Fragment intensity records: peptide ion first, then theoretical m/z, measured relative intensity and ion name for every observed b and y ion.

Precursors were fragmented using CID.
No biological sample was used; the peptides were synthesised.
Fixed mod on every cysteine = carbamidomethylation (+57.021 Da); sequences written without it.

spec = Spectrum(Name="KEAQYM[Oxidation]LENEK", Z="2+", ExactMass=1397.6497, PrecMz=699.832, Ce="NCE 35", ms2={258.145: (20, "b2"), 276.155: (9, "y2"), 310.656: (4, "b5^2"), 329.182: (15, "b3"), 384.173: (1, "b6^2"), 390.184: (52, "y6^2"), 390.198: (52, "y3"), 440.715: (22, "b7^2"), 457.241: (12, "b4"), 471.715: (6, "y7^2"), 505.237: (3, "b8^2"), 519.241: (36, "y4"), 535.745: (6, "y8^2"), 562.258: (5, "b9^2"), 571.263: (13, "y9^2"), 620.304: (24, "b5"), 626.779: (24, "b10^2"), 632.325: (56, "y5"), 635.785: (30, "y10^2"), 767.339: (20, "b6"), 779.360: (40, "y6"), 880.423: (28, "b7"), 942.424: (81, "y7"), 1009.466: (73, "b8"), 1070.482: (20, "y8"), 1123.509: (25, "b9"), 1141.519: (100, "y9"), 1252.551: (53, "b10"), 1270.562: (98, "y10")})

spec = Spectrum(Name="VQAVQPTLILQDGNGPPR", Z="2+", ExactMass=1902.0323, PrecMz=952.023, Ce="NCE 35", ms2={272.172: (1, "y2"), 299.171: (7, "b3"), 369.224: (5, "y3"), 398.240: (11, "b4"), 426.246: (8, "y4"), 477.244: (1, "y9^2"), 526.298: (14, "b5"), 533.786: (3, "y10^2"), 540.289: (3, "y5"), 590.328: (1, "y11^2"), 597.310: (16, "y6"), 623.351: (1, "b6"), 640.852: (1, "y12^2"), 689.378: (3, "y13^2"), 712.337: (13, "y7"), 724.399: (2, "b7"), 753.407: (7, "y14^2"), 802.941: (2, "y15^2"), 837.483: (9, "b8"), 838.460: (9, "y16^2"), 840.396: (19, "y8"), 902.489: (2, "y17^2"), 953.480: (1, "y9"), 1063.651: (8, "b10"), 1066.564: (18, "y10"), 1179.648: (4, "y11"), 1191.710: (6, "b11"), 1280.696: (3, "y12"), 1306.737: (5, "b12"), 1363.758: (1, "b13"), 1377.749: (100, "y13"), 1477.801: (4, "b14"), 1505.807: (25, "y14"), 1534.822: (6, "b15"), 1604.875: (3, "y15"), 1675.913: (2, "y16"), 1728.928: (1, "b17")})

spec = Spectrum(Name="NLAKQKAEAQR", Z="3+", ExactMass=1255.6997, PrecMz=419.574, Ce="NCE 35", ms2={175.119: (5, "y1"), 228.134: (10, "b2"), 287.651: (4, "y5^2"), 299.171: (7, "b3"), 303.178: (1, "y2"), 342.214: (17, "b6^2"), 351.698: (5, "y6^2"), 374.215: (11, "y3"), 377.732: (4, "b7^2"), 415.728: (2, "y7^2"), 427.266: (1, "b4"), 479.775: (7, "y8^2"), 503.257: (15, "y4"), 515.294: (100, "y9^2"), 555.325: (8, "b5"), 571.836: (5, "y10^2"), 574.294: (10, "y5"), 683.420: (3, "b6"), 702.389: (1, "y6"), 830.448: (2, "y7")})

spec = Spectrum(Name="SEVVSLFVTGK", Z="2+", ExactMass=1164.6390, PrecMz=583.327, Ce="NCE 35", ms2={204.134: (5, "y2"), 217.082: (47, "b2"), 276.163: (1, "y5^2"), 305.182: (22, "y3"), 316.150: (57, "b3"), 332.705: (1, "y6^2"), 376.221: (1, "y7^2"), 404.250: (22, "y4"), 415.219: (35, "b4"), 425.755: (1, "y8^2"), 475.289: (14, "y9^2"), 502.251: (11, "b5"), 551.319: (43, "y5"), 615.335: (12, "b6"), 664.403: (23, "y6"), 751.435: (100, "y7"), 762.403: (11, "b7"), 850.503: (89, "y8"), 861.472: (13, "b8"), 949.572: (78, "y9"), 962.519: (10, "b9"), 1019.541: (1, "b10"), 1078.614: (1, "y10")})

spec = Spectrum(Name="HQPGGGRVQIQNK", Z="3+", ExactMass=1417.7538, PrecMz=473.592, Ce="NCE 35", ms2={147.113: (1, "y1"), 182.092: (1, "b3^2"), 195.111: (1, "y3^2"), 210.603: (1, "b4^2"), 239.114: (1, "b5^2"), 251.653: (1, "y4^2"), 261.156: (1, "y2"), 266.125: (12, "b2"), 315.682: (1, "y5^2"), 345.675: (1, "b7^2"), 363.178: (1, "b3"), 365.216: (1, "y6^2"), 389.214: (1, "y3"), 395.209: (1, "b8^2"), 443.267: (1, "y7^2"), 459.239: (1, "b9^2"), 500.288: (1, "y9^2"), 502.298: (1, "y4"), 515.781: (1, "b10^2"), 528.799: (3, "y10^2"), 534.242: (1, "b6"), 577.325: (100, "y11^2"), 579.810: (2, "b11^2"), 630.357: (1, "y5"), 636.831: (2, "b12^2"), 641.355: (8, "y12^2"), 729.425: (1, "y6"), 942.548: (1, "y8"), 1030.554: (1, "b10"), 1056.591: (1, "y10")})

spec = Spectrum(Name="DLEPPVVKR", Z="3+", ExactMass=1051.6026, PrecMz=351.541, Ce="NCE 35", ms2={152.111: (1, "y2^2"), 175.119: (3, "y1"), 229.118: (26, "b2"), 251.179: (1, "y4^2"), 299.705: (15, "y5^2"), 303.214: (1, "y2"), 348.232: (1, "y6^2"), 358.161: (4, "b3"), 402.282: (2, "y3"), 412.753: (100, "y7^2"), 439.753: (1, "b8^2"), 455.214: (1, "b4"), 469.295: (1, "y8^2"), 501.351: (2, "y4"), 552.266: (1, "b5"), 598.404: (7, "y5"), 651.335: (1, "b6"), 695.456: (1, "y6")})

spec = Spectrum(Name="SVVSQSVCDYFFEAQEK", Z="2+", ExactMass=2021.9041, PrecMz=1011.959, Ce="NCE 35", ms2={286.176: (1, "b3"), 373.208: (3, "b4"), 404.214: (5, "y3"), 475.251: (24, "y4"), 501.267: (4, "b5"), 531.251: (1, "y8^2"), 588.299: (7, "b6"), 588.764: (7, "y9^2"), 604.294: (23, "y5"), 687.367: (4, "b7"), 718.314: (2, "y11^2"), 751.362: (56, "y6"), 825.859: (7, "y13^2"), 847.398: (5, "b8"), 869.375: (44, "y14^2"), 898.430: (43, "y7"), 918.909: (39, "y15^2"), 962.425: (11, "b9"), 968.443: (7, "y16^2"), 1061.494: (24, "y8"), 1125.488: (9, "b10"), 1176.521: (26, "y9"), 1272.557: (12, "b11"), 1336.551: (100, "y10"), 1419.625: (7, "b12"), 1435.620: (26, "y11"), 1522.652: (48, "y12"), 1548.667: (12, "b13"), 1619.705: (7, "b14"), 1650.710: (5, "y13"), 1737.742: (8, "y14"), 1747.763: (5, "b15"), 1876.806: (4, "b16")})

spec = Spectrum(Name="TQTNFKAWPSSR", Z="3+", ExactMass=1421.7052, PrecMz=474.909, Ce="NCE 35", ms2={175.095: (1, "y3^2"), 175.119: (1, "y1"), 223.622: (7, "y4^2"), 230.114: (13, "b2"), 262.151: (1, "y2"), 316.661: (2, "y5^2"), 331.161: (1, "b3"), 349.183: (3, "y3"), 352.180: (1, "y6^2"), 360.687: (1, "b6^2"), 396.206: (1, "b7^2"), 416.227: (2, "y7^2"), 445.204: (1, "b4"), 446.236: (33, "y4"), 489.246: (4, "b8^2"), 489.761: (5, "y8^2"), 546.783: (9, "y9^2"), 581.288: (1, "b10^2"), 592.273: (1, "b5"), 597.307: (100, "y10^2"), 624.804: (1, "b11^2"), 632.315: (3, "y5"), 661.336: (2, "y11^2"), 703.352: (3, "y6"), 720.367: (1, "b6"), 791.405: (2, "b7"), 831.447: (1, "y7"), 977.484: (2, "b8"), 978.516: (1, "y8")})

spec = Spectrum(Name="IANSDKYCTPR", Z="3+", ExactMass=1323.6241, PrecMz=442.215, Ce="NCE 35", ms2={175.119: (1, "y1"), 185.128: (8, "b2"), 187.113: (1, "y3^2"), 267.129: (1, "y4^2"), 272.172: (1, "y2"), 299.171: (1, "b3"), 315.166: (1, "b6^2"), 348.660: (1, "y5^2"), 373.219: (1, "y3"), 386.203: (1, "b4"), 396.698: (1, "b7^2"), 412.708: (1, "y6^2"), 470.221: (3, "y7^2"), 476.713: (1, "b8^2"), 501.230: (1, "b5"), 513.737: (6, "y8^2"), 527.237: (1, "b9^2"), 533.250: (1, "y4"), 570.759: (100, "y9^2"), 606.277: (34, "y10^2"), 629.325: (1, "b6"), 696.313: (1, "y5"), 792.389: (1, "b7"), 824.408: (1, "y6"), 939.435: (1, "y7"), 952.419: (1, "b8"), 1026.467: (1, "y8")})

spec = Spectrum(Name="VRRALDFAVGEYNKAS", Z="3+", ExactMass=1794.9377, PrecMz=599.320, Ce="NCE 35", ms2={177.087: (1, "y2"), 206.643: (2, "b3^2"), 210.116: (1, "y4^2"), 242.161: (1, "b4^2"), 256.177: (1, "b2"), 291.648: (1, "y5^2"), 305.182: (2, "y3"), 356.169: (100, "y6^2"), 356.217: (100, "b6^2"), 412.278: (2, "b3"), 419.225: (1, "y4"), 429.751: (5, "b7^2"), 434.214: (1, "y8^2"), 465.269: (7, "b8^2"), 469.733: (2, "y9^2"), 483.315: (2, "b4"), 514.804: (27, "b9^2"), 543.267: (18, "y10^2"), 543.314: (18, "b10^2"), 582.288: (11, "y5"), 607.836: (29, "b11^2"), 657.322: (1, "y12^2"), 689.367: (66, "b12^2"), 711.331: (12, "y6"), 711.426: (12, "b6"), 746.389: (100, "b13^2"), 768.352: (6, "y7"), 770.891: (8, "y14^2"), 810.436: (79, "b14^2"), 845.955: (4, "b15^2"), 858.494: (2, "b7"), 867.421: (2, "y8"), 929.532: (1, "b8"), 938.458: (2, "y9"), 1028.600: (2, "b9"), 1085.526: (17, "y10"), 1085.621: (17, "b10"), 1200.553: (1, "y11"), 1313.637: (1, "y12")})

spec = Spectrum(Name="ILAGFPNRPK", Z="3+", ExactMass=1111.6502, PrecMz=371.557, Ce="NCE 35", ms2={147.113: (1, "y1"), 200.637: (6, "y3^2"), 227.175: (44, "b2"), 244.166: (1, "y2"), 298.213: (3, "b3"), 306.185: (6, "y5^2"), 355.234: (1, "b4"), 435.253: (1, "b8^2"), 443.748: (100, "y8^2"), 500.290: (96, "y9^2"), 502.302: (1, "b5"), 514.310: (1, "y4"), 599.355: (1, "b6"), 611.362: (5, "y5"), 713.398: (1, "b7"), 758.431: (1, "y6"), 815.452: (1, "y7"), 869.499: (1, "b8"), 886.489: (1, "y8")})

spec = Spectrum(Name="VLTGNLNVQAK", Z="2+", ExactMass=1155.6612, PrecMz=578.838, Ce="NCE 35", ms2={213.160: (15, "b2"), 218.150: (6, "y2"), 280.164: (1, "y5^2"), 314.207: (8, "b3"), 346.208: (13, "y3"), 371.229: (2, "b4"), 393.727: (1, "y7^2"), 422.238: (1, "y8^2"), 445.277: (10, "y4"), 472.762: (100, "y9^2"), 485.272: (4, "b5"), 529.304: (14, "y10^2"), 559.320: (27, "y5"), 598.356: (4, "b6"), 672.404: (15, "y6"), 712.399: (2, "b7"), 786.447: (13, "y7"), 811.467: (7, "b8"), 843.468: (30, "y8"), 939.526: (5, "b9"), 944.516: (95, "y9"), 1010.563: (4, "b10"), 1057.600: (1, "y10")})

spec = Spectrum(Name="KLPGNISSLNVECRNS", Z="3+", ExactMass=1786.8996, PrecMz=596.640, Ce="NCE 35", ms2={170.123: (1, "b3^2"), 198.634: (1, "b4^2"), 220.093: (2, "y2"), 242.186: (10, "b2"), 268.616: (2, "y4^2"), 312.197: (1, "b6^2"), 333.137: (5, "y5^2"), 339.239: (1, "b3"), 355.713: (4, "b7^2"), 376.194: (10, "y3"), 382.671: (10, "y6^2"), 396.261: (1, "b4"), 399.229: (2, "b8^2"), 439.693: (12, "y7^2"), 455.771: (19, "b9^2"), 496.235: (6, "y8^2"), 510.303: (4, "b5"), 512.793: (34, "b10^2"), 536.225: (36, "y4"), 539.751: (6, "y9^2"), 562.327: (100, "b11^2"), 583.267: (6, "y10^2"), 623.388: (8, "b6"), 626.848: (23, "b12^2"), 639.809: (2, "y11^2"), 665.267: (77, "y5"), 696.830: (1, "y12^2"), 706.864: (10, "b13^2"), 710.420: (6, "b7"), 725.341: (2, "y13^2"), 764.336: (28, "y6"), 773.868: (27, "y14^2"), 784.914: (31, "b14^2"), 797.452: (9, "b8"), 830.410: (5, "y15^2"), 841.936: (26, "b15^2"), 878.378: (21, "y7"), 910.536: (15, "b9"), 991.463: (1, "y8"), 1024.579: (9, "b10"), 1078.495: (1, "y9"), 1123.647: (5, "b11"), 1165.527: (1, "y10"), 1252.690: (1, "b12")})

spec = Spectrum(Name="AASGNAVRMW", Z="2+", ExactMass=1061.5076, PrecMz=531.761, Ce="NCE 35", ms2={143.081: (1, "b2"), 205.097: (34, "y1"), 230.114: (6, "b3"), 287.135: (2, "b4"), 336.138: (43, "y2"), 364.196: (6, "b8^2"), 388.697: (4, "y6^2"), 401.178: (11, "b5"), 417.208: (2, "y7^2"), 460.724: (82, "y8^2"), 472.215: (24, "b6"), 492.239: (97, "y3"), 496.243: (10, "y9^2"), 571.283: (19, "b7"), 591.307: (100, "y4"), 662.344: (38, "y5"), 727.385: (55, "b8"), 776.387: (18, "y6"), 833.409: (21, "y7"), 858.425: (64, "b9"), 920.441: (29, "y8"), 991.478: (1, "y9")})